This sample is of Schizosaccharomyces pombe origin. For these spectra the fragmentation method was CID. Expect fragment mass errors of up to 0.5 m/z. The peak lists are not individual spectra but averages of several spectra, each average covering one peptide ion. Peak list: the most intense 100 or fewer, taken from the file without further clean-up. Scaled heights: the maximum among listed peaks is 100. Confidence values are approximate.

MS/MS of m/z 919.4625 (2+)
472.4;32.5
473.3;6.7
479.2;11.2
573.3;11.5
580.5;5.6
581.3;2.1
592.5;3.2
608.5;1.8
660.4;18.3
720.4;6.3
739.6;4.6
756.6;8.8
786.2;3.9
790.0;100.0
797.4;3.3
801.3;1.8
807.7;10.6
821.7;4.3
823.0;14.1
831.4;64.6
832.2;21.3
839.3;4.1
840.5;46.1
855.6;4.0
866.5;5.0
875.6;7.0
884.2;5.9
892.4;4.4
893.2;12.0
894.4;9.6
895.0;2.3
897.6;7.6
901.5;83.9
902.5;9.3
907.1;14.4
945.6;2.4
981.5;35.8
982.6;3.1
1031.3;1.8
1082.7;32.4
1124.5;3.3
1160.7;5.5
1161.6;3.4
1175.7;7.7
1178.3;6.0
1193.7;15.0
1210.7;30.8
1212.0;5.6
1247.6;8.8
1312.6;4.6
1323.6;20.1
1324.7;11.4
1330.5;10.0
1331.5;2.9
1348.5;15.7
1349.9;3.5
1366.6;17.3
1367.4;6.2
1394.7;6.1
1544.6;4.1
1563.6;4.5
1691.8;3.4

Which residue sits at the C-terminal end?
K = lysine.

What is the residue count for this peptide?
Peptide length = 18 residues.

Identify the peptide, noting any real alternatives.
ASTPSALQTSSFSTPVEK, 99%

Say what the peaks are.
y4+ 472.4, y4+ iso1 473.3, y5+ 573.3, y6+ 660.4, b8-NH3+ 739.6, b8+ 756.6, y15++ 790.0, y7+ 807.7, y16++ 840.5, y17++ 884.2, y9+ 981.5, y9+ iso1 982.6, y10+ 1082.7, b12-H2O+ 1160.7, y11-NH3+ 1193.7, y11+ 1210.7, b13-H2O+ 1247.6, y12+ 1323.6, y12+ iso1 1324.7, b14-H2O+ 1348.5, b14+ 1366.6, b14+ iso1 1367.4, y13+ 1394.7, b17+ 1691.8

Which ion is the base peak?
That's y15++ at m/z 790.0, in other words the last 15 residues (PSALQTSSFSTPVEK), charge 2+.

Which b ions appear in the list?
b8, b14 and b17.

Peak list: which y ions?
y4, y5, y6, y7, y9, y10, y11, y12, y13, y15, y16 and y17.

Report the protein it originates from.
Uncharacterized protein C11E3.02c (SPAC11E3.02c, O13683), residues 44 to 61.